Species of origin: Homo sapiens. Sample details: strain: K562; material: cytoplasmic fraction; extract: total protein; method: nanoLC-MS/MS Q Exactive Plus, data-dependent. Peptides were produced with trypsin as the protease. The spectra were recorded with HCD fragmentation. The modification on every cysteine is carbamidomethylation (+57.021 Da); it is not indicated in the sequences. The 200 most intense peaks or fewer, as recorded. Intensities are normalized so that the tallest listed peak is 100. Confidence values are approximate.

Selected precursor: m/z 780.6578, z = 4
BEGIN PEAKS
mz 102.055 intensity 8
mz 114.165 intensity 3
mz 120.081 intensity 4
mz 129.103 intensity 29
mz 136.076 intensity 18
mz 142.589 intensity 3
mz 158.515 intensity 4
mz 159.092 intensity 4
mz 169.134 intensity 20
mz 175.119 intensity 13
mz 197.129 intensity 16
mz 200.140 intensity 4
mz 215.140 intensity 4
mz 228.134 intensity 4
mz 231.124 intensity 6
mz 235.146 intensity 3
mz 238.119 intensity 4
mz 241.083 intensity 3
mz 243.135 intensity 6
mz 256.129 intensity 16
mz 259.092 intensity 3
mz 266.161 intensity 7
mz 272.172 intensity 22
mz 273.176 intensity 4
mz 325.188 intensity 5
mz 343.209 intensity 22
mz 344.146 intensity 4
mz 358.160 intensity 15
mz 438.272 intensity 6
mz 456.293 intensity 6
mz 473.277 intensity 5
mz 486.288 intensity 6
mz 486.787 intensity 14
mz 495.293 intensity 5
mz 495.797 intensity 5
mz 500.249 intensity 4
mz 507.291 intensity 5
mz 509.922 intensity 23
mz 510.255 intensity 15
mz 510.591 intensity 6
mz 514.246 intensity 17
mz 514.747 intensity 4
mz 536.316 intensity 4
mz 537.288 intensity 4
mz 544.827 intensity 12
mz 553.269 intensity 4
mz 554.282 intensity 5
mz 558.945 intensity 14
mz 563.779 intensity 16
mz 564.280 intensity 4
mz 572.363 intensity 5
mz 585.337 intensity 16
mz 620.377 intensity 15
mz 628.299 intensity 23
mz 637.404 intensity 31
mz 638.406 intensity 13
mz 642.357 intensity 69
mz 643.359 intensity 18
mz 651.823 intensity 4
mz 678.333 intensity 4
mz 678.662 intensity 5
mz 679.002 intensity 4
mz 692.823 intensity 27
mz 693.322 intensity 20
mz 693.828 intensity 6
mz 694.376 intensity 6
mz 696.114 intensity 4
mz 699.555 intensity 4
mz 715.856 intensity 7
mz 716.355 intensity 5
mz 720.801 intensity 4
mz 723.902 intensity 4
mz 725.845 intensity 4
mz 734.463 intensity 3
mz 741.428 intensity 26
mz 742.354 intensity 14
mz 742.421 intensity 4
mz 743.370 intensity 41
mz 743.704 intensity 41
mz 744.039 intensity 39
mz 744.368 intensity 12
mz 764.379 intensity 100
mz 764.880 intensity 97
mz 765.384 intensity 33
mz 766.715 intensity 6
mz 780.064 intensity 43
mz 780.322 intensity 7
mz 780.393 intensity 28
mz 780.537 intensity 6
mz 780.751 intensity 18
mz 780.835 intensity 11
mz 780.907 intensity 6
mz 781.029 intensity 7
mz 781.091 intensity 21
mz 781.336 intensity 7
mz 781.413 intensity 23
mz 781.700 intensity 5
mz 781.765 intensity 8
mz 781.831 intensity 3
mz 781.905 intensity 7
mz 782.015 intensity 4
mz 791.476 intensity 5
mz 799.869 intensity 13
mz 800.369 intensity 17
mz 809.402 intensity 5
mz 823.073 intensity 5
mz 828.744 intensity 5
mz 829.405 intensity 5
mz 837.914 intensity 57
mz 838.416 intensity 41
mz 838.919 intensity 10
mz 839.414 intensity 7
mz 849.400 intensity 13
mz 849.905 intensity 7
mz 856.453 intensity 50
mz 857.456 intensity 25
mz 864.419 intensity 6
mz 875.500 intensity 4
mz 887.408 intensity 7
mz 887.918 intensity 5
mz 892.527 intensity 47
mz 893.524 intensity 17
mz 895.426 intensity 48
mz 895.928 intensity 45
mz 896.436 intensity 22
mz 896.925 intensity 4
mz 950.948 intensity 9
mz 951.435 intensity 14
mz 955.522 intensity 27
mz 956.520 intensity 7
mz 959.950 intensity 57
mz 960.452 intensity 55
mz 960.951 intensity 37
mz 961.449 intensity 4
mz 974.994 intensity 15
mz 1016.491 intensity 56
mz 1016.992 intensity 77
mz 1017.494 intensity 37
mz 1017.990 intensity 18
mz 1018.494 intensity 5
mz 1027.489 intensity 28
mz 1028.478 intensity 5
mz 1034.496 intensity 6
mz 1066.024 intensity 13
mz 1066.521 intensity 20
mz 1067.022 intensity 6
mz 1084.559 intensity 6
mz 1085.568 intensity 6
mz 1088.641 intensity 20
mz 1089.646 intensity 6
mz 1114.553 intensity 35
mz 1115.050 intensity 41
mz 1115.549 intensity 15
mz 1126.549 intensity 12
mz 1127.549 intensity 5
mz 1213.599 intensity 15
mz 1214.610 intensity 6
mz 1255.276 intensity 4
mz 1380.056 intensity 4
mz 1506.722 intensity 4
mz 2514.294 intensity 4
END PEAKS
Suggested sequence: KAPLNIPGTPVLEDFPQNDDEKERLQR [0.99]
PTMs: none; Molecular formula: C136H219N39O45; Calculated monoisotopic mass: 3118.6047 Da; Mass error: -0.8 ppm; Cleavages seen: 16 of 26; Taxon: Homo sapiens
Peak labels: 102.055 imm. E | 120.081 imm. F | 175.119 y1 | 197.129 b4-NH3²⁺ | 200.140 b2 | 215.140 internal-LE-CO | 228.134 internal-LN | 238.119 internal-PGT-H2O | 243.135 internal-LE | 256.129 internal-PGT | 325.188 internal-PLN | 358.160 internal-LED | 438.272 internal-PLNI | 486.288 b10-H2O²⁺ | 495.293 b10²⁺ | 495.797 b10²⁺ iso1 | 507.291 b5-NH3 | 509.922 y12³⁺ | 510.255 y12³⁺ iso1 | 510.591 y12³⁺ iso2 | 536.316 b11-NH3²⁺ | 537.288 y8²⁺ | 544.827 b11²⁺ | 554.282 internal-PVLED | 558.945 y13³⁺ | 572.363 y4 | 620.377 b6-NH3 | 637.404 b6 | 638.406 b6 iso1 | 651.823 y10²⁺ | 715.856 y11²⁺ | 716.355 y11²⁺ iso1 | 734.463 b7 | 743.370 y18³⁺ | 743.704 y18³⁺ iso1 | 744.039 y18³⁺ iso2 | 744.368 y18³⁺ iso3 | 764.379 y12²⁺ | 764.880 y12²⁺ iso1 | 765.384 y12²⁺ iso2 | 791.476 b8 | 829.405 y13-NH3²⁺ | 837.914 y13²⁺ | 838.416 y13²⁺ iso1 | 838.919 y13²⁺ iso2 | 839.414 y13²⁺ iso3 | 875.500 b9-NH3 | 892.527 b9 | 893.524 b9 iso1 | 895.426 y14²⁺ | 895.928 y14²⁺ iso1 | 896.436 y14²⁺ iso2 | 950.948 y15-H2O²⁺ | 951.435 y15-NH3²⁺ | 959.950 y15²⁺ | 960.452 y15²⁺ iso1 | 960.951 y15²⁺ iso2 | 961.449 y15²⁺ iso3 | 1016.491 y16²⁺ | 1016.992 y16²⁺ iso1 | 1017.494 y16²⁺ iso2 | 1017.990 y16²⁺ iso3 | 1066.024 y17²⁺ | 1066.521 y17²⁺ iso1 | 1067.022 y17²⁺ iso2 | 1088.641 b11 | 1089.646 b11 iso1 | 1114.553 y18²⁺ | 1115.050 y18²⁺ iso1 | 1115.549 y18²⁺ iso2